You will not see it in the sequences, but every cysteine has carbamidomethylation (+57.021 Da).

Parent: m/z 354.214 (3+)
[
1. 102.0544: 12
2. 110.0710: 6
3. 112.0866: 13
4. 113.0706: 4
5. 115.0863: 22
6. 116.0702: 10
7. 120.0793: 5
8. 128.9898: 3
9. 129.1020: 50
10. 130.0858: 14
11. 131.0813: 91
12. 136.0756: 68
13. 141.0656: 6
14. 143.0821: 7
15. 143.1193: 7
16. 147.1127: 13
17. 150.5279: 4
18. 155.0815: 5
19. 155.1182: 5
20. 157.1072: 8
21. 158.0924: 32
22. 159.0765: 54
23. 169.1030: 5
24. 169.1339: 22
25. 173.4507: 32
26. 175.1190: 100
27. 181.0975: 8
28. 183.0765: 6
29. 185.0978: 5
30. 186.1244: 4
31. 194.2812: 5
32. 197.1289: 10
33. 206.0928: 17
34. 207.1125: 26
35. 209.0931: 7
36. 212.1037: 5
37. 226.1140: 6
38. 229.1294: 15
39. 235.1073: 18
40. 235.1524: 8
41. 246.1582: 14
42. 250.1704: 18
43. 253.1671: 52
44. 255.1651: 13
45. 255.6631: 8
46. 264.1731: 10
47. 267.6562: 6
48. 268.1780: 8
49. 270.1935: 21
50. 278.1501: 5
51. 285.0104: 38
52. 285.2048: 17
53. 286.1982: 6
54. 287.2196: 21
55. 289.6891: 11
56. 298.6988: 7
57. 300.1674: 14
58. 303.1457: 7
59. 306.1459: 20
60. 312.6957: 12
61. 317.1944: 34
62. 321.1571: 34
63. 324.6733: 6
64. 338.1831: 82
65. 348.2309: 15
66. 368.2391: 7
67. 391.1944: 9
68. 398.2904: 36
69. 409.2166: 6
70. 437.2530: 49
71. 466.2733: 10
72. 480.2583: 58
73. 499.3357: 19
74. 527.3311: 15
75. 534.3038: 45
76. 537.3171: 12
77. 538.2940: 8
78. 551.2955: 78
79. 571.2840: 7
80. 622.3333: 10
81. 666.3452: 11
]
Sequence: LRKEPVYR
Probability correct: 0.99
Chemical formula: C48H81N15O12
Share of listed intensity explained: 39%
Backbone bonds with an ion: 6 of 7
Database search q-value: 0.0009
Protein: L-rhamnonate dehydratase (HMPREF0397_0445, D5RB60)
Position in protein: 141-148
Organism: Fusobacterium nucleatum
Fragment ions: 175.1190 is y1+; 338.1831 is y2+; 437.2530 is y3+; 534.3038 is y4+; 267.6562 is y4++; 270.1935 is b2+; 398.2904 is b3+; 527.3311 is b4+; 264.1731 is b4++; 312.6957 is b5++; 157.1072 is y1-H2O+; 158.0924 is y1-NH3+; 321.1571 is y2-NH3+; 253.1671 is b2-NH3+; 255.1651 is b4-H2O++; 499.3357 is a4+; 102.0544 is imm(E); 112.0866 is imm(R-NH3); 136.0756 is imm(Y)

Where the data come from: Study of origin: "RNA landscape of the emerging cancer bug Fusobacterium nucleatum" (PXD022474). Species sampled: Fusobacterium nucleatum subsp. nucleatum ATCC 23726. Recorded for this sample: strain: ATCC 23726. The proteins underwent trypsin digestion. These are HCD spectra acquired on Orbitrap Fusion.